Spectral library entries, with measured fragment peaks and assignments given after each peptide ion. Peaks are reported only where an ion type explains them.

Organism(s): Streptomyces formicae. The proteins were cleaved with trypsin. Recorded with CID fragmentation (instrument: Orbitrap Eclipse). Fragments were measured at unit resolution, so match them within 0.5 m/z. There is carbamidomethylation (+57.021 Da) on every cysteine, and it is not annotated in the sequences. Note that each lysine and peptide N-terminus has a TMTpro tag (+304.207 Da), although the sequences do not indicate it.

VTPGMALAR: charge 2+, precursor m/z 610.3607
    m/z: 376.3 | I: 17.4 a1
    m/z: 404.3 | I: 71.0 b1
    m/z: 505.4 | I: 47.7 b2
    m/z: 601.3 | I: 47.4 p-H2O^2+
    m/z: 715.4 | I: 48.6 y7
    m/z: 790.5 | I: 18.8 b5
    m/z: 816.5 | I: 100.0 y8
    m/z: 861.5 | I: 36.9 b6
    m/z: 974.6 | I: 31.6 b7
    m/z: 1045.6 | I: 32.4 b8
Chance of being right: 99%

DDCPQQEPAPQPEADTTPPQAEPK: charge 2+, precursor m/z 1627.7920
    m/z: 535.3 | I: 7.8 b2
    m/z: 548.3 | I: 23.9 y2
    m/z: 659.3 | I: 4.3 y3-H2O
    m/z: 677.5 | I: 4.1 y3
    m/z: 695.3 | I: 8.1 b3
    m/z: 748.5 | I: 4.9 y4
    m/z: 920.4 | I: 6.2 b5
    m/z: 973.5 | I: 6.1 y6
    m/z: 1048.4 | I: 16.6 b6
    m/z: 1049.5 | I: 5.1 b6 M+1
    m/z: 1070.7 | I: 100.0 y7
    m/z: 1071.7 | I: 47.2 y7 M+1
    m/z: 1160.5 | I: 4.1 b7-NH3
    m/z: 1171.6 | I: 7.8 y8
    m/z: 1177.6 | I: 55.7 b7
    m/z: 1178.5 | I: 27.6 b7 M+1
    m/z: 1272.7 | I: 12.0 y9
    m/z: 1273.6 | I: 7.4 y9 M+1
    m/z: 1345.6 | I: 39.3 b9
    m/z: 1346.5 | I: 28.2 b9 M+1
    m/z: 1458.7 | I: 4.8 y11
    m/z: 1570.7 | I: 33.3 b11
    m/z: 1571.7 | I: 29.1 b11 M+1
    m/z: 1684.9 | I: 21.7 y13
    m/z: 1796.9 | I: 5.2 b13
    m/z: 1797.8 | I: 6.7 b13 M+1
    m/z: 1867.9 | I: 4.2 b14
    m/z: 1909.9 | I: 20.2 y15
    m/z: 1911.0 | I: 29.6 y15 M+1
    m/z: 1982.8 | I: 9.3 b15
Chance of being right: 99%